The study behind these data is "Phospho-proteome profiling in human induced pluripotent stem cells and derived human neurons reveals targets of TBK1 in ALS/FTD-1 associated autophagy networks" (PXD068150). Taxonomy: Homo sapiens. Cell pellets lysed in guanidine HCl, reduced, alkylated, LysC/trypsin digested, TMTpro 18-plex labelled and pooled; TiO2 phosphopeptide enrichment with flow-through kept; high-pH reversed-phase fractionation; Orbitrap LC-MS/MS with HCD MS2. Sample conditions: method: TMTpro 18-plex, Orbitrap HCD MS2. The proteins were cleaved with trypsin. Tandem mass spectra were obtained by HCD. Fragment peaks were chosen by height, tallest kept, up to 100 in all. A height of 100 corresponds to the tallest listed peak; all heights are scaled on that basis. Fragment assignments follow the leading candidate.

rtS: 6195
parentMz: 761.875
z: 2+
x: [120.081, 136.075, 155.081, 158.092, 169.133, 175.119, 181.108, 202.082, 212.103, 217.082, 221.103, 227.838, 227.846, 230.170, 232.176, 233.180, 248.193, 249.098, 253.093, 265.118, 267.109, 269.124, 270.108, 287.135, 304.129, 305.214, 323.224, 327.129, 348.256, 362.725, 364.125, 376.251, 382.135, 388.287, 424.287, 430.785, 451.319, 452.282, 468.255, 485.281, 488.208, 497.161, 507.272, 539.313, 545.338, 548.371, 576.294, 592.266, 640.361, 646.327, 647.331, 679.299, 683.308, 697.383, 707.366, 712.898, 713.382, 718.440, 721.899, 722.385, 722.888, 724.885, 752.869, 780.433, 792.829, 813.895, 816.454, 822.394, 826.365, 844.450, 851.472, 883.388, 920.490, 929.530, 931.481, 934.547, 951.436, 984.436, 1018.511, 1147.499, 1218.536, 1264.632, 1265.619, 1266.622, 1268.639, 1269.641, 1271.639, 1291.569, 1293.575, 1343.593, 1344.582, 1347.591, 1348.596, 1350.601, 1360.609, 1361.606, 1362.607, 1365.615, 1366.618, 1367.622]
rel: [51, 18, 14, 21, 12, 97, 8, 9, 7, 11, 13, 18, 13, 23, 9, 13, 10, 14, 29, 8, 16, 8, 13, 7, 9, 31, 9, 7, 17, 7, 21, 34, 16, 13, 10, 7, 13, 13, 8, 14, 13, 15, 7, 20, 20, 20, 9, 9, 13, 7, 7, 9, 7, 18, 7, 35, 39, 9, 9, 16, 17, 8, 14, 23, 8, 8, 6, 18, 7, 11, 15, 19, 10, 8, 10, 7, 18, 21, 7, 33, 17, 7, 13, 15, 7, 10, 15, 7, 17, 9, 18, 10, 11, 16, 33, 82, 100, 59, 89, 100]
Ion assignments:
175.119 → y1+
592.266 → y5+
679.299 → y6+
826.365 → y7+
883.388 → y8+
984.436 → y9+
1147.499 → y10+
376.251 → b1+
539.313 → b2+
640.361 → b3+
697.383 → b4+
844.450 → b5+
931.481 → b6+
1018.511 → b7+
158.092 → y1-NH3+
287.135 → y2-NH3+
488.208 → y4-NH3+
348.256 → a1+
816.454 → a5+
752.869 → precursor-H2O++
120.081 → imm F
136.075 → imm Y
305.214 → intact tag
Shortlist:
1) [+304.2071]-AYTGFSSNSER (prob. 99%)
PTMs: a TMTpro tag on the N-terminus
Calculated mass: 1521.7384 Da
Cleavages seen: 8 of 10
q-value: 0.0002
Species: Homo sapiens
Observed mass: 1521.735 Da